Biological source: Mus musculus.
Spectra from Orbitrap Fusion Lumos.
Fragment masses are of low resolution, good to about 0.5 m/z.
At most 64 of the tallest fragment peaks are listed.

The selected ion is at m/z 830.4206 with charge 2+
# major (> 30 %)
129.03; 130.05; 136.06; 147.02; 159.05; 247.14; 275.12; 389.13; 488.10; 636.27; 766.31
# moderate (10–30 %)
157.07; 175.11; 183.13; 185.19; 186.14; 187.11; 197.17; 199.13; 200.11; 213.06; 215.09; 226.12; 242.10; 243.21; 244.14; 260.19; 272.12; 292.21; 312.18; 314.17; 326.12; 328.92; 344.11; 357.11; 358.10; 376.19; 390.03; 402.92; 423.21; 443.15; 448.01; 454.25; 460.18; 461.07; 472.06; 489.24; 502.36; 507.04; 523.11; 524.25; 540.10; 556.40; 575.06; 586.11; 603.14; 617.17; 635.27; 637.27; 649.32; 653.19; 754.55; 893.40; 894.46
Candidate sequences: {"[-17.0265]-QYNVDYKLETYLK": "99%"}
Modified residues: ammonia loss on the N-terminus | Chemical formula: C78H114N16O24 | Theoretical neutral mass: 1658.8192 Da | Explained intensity: 47% | Bonds covered: 10 of 12 | Protein: COP9 signalosome complex subunit 4 (Cops4, O88544) | Location: 138-150 | Measured neutral mass: 1658.827 Da | Order taken from the database: Q1-Y2, Y6-K7
Fragment annotation: 129.03 = y_1-H2O, 136.06 = immonium Y, 147.02 = y_1, 242.10 = y_2-H2O, 247.14 = a_2, 260.19 = y_2, 275.12 = b_2, 389.13 = b_3, 390.03 = b_3 13C, 423.21 = y_3, 460.18 = a_4, 488.10 = b_4, 524.25 = y_4, 586.11 = b_5-NH3, 603.14 = b_5, 635.27 = y_5-H2O, 636.27 = y_10(2+), 653.19 = y_5, 766.31 = y_6, 894.46 = y_7 or b_7